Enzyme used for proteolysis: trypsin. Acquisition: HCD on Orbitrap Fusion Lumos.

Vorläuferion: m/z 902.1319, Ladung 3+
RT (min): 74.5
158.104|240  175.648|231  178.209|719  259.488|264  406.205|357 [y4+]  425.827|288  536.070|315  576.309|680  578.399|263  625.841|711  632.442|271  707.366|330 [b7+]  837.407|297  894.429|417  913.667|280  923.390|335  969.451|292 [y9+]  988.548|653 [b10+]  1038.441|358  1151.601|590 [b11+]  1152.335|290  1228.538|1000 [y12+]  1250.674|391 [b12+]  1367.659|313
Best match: PGQPVEVAPIYVLLGSDEASYISGSR
Est. probability: 90%
Mods: none; Calculated monoisotopic mass: 2703.3756 Da; Explained intensity: 37%; Backbone bonds with an ion: 7 of 25; Order not fixed by the main ion series: P1-V7, A8-I10, G15-D17, E18-I22, S23-R26